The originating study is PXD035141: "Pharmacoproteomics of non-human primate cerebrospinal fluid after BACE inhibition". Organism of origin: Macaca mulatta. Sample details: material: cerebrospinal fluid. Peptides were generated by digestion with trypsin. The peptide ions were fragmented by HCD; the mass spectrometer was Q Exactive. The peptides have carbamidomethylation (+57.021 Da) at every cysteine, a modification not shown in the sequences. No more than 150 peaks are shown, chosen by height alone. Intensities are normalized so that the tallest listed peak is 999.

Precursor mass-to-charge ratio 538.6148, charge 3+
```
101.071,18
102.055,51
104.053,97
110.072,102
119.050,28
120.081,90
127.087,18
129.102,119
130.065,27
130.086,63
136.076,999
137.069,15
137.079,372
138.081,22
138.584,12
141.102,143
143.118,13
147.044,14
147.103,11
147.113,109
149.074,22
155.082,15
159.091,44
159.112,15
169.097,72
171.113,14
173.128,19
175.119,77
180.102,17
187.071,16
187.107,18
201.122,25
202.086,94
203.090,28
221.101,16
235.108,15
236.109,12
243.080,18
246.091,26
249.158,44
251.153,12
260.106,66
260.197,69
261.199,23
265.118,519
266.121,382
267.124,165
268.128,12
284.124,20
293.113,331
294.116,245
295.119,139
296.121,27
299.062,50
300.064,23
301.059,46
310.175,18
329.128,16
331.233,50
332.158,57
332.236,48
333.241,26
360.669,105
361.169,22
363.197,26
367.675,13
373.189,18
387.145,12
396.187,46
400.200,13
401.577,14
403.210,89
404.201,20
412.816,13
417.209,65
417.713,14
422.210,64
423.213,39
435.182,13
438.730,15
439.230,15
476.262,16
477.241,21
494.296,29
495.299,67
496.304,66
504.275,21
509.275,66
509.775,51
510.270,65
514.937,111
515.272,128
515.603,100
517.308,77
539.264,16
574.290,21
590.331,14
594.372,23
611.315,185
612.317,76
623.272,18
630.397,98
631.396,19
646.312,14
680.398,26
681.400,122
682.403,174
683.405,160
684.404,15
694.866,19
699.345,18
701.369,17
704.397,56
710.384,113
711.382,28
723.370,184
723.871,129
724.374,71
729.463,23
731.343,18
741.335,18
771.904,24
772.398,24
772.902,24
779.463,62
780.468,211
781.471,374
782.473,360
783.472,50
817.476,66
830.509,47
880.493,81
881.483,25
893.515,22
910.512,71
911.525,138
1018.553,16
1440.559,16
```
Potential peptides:
1. APGELEHGLVTFSTR, high
Modifications: none
Explained intensity: 21%
Bonds covered: 11 of 14
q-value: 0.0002
Observed mass: 1612.823 Da
Order not fixed by the main ion series: E4-E6, S13-T14
Matched peaks: y5 at 611.315 | y13^2 at 723.370 | a2 at 141.102 | y13^2 M+1 at 723.871 | y14^3 M+1 at 515.272 | y6 at 710.384 | y14^3 at 514.937 | imm H at 110.072 | y14^3 M+2 at 515.603 | imm F at 120.081 | y8 at 880.493 | y1 at 175.119 | y5 M+1 at 612.317 | b2 at 169.097 | y13^2 M+2 at 724.374 | y9^2 at 509.275 | y4 at 510.270 | y9^2 M+1 at 509.775 | imm E at 102.055 | b8^2 at 396.187 | y6 M+1 at 711.382 | y3 at 363.197 | y14^2 at 771.904 | y12^2 at 694.866 | b7^2 at 367.675
Another precursor seems to contribute: MNTVIAALSR [z=2] - b2 at 246.091 | y5 at 517.308 | y6 at 630.397 | b7 at 701.369 | y7 at 729.463 | y8 at 830.509